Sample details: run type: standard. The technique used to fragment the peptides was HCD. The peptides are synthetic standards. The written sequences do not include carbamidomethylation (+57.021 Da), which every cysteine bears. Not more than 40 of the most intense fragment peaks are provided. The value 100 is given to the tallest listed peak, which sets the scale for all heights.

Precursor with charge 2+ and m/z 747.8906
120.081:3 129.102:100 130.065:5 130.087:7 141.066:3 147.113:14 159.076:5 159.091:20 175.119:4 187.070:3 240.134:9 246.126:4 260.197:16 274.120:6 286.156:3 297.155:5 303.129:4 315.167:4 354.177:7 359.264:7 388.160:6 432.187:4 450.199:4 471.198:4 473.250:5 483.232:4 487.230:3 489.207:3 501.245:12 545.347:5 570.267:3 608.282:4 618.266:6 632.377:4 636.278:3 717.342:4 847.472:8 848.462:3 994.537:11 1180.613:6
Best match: GEKWFTNSWVLK, very strong
Chemical formula: C72H103N17O18 | Monoisotopic mass: 1493.7667 Da | Precursor error: -0.0 ppm | Share of listed intensity explained: 81% | Neutral mass: 1493.767 Da | Residues the ladder does not order: G1-E2, T6-N7
Peak assignments:
120.081 3 immonium F
129.102 100 y1-H2O
130.065 5 n/a
130.087 7 y1-NH3
141.066 3 n/a
147.113 14 y1
159.076 5 a2
159.091 20 immonium W
175.119 4 n/a
187.070 3 b2
240.134 9 n/a
246.126 4 n/a
260.197 16 y2
274.120 6 int SW
286.156 3 int WV
297.155 5 b3-H2O
303.129 4 int TNS
315.167 4 b3
354.177 7 n/a
359.264 7 y3
388.160 6 int NSW
432.187 4 n/a
450.199 4 int FTNS
471.198 4 n/a
473.250 5 a4
483.232 4 b4-H2O
487.230 3 int NSWV
489.207 3 int TNSW
501.245 12 b4
545.347 5 y4
570.267 3 n/a
608.282 4 n/a
618.266 6 n/a
632.377 4 y5
636.278 3 n/a
717.342 4 n/a
847.472 8 y7
848.462 3 n/a
994.537 11 y8
1180.613 6 y9